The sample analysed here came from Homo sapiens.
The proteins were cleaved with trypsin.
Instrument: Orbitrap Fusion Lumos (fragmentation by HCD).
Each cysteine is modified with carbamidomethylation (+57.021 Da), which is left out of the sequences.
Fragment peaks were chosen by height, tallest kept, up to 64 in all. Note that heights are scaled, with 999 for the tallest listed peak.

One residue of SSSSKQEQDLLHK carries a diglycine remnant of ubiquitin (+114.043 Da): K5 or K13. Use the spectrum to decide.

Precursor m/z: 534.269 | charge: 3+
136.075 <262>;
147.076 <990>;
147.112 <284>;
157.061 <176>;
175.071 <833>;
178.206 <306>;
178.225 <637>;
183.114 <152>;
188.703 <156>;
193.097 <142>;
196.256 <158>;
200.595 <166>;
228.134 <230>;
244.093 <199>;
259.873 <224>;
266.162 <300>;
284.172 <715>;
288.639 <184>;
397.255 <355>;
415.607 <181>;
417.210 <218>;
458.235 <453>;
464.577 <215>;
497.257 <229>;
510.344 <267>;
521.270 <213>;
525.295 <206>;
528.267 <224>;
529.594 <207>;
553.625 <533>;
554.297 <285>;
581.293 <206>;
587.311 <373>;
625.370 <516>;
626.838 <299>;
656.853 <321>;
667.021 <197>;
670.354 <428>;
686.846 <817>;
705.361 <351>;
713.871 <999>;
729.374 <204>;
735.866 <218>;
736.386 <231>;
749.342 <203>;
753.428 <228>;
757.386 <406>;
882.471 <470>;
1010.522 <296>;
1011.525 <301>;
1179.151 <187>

It is K5, and not K13, that fits y2 at 284.172, y5 at 625.370 and y7 at 882.471. The location is K5: SSSSK[GG]QEQDLLHK.

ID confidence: firm
Peak labels: y11 2+ (713.871); a2 (147.076); b2 (175.071); y2 (284.172); y5 (625.370); y7 (882.471); internal SK[GG]Q (458.235); y10 2+ (670.354); y12 2+ (757.386); y3 (397.255); y11-NH3 2+ (705.361); y8 isotope (1011.525); y2-H2O (266.162); y9 2+ (626.838); y8 (1010.522); y1 (147.112); y4 (510.344); y8-NH3 2+ (497.257); y6 (753.428); parent-H2O 3+ (528.267); internal SSK[GG] (417.210); b3-H2O (244.093); b2-H2O (157.061)